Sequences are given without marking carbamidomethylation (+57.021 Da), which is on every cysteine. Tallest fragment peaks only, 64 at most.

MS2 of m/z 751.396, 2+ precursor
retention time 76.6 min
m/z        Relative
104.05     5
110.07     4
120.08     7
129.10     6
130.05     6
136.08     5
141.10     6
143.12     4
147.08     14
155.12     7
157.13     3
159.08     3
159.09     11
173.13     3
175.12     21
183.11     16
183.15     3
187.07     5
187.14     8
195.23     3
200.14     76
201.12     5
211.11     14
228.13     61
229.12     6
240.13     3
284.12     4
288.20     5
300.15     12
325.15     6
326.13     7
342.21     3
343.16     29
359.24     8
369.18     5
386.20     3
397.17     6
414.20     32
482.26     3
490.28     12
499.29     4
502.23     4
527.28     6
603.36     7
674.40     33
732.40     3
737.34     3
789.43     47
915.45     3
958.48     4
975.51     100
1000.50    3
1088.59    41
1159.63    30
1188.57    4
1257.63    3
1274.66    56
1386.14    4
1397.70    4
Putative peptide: NLDALWDALMAIR
Probability correct: 0.99
Close rivals: none
Calculated monoisotopic mass: 1500.7759 Da
Cleavages seen: 11 of 12
Protein's organism: Pseudoramibacter alactolyticus
Precursor neutral mass: 1500.777 Da
Annotated peaks:
y1 175.12
y2 288.20
y3 359.24
y4 490.28
y5 603.36
y6 674.40
y7 789.43
y8 975.51
y9 1088.59
y10 1159.63
y11 1274.66
b2 228.13
b3 343.16
b4 414.20
b5 527.28
y3-NH3 342.21
y8-NH3 958.48
y11-NH3 1257.63
b2-NH3 211.11
b3-H2O 325.15
b3-NH3 326.13
b4-NH3 397.17
a2 200.14
a5 499.29
internal DA-CO 159.08
internal DA 187.07
internal LD-CO 201.12
internal LD 229.12
internal LDA 300.15
imm M 104.05
imm W 159.09

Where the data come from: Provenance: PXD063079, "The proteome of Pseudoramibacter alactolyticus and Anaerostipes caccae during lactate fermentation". Species in the dataset: Anaerostipes caccae and Pseudoramibacter alactolyticus. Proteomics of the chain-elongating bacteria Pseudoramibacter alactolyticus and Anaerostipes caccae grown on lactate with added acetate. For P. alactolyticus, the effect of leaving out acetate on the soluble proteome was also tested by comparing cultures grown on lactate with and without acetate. Sample details: material: cells; time: mid-exponential phase. The digestion used trypsin. Fragmentation by HCD; spectra measured on Q Exactive.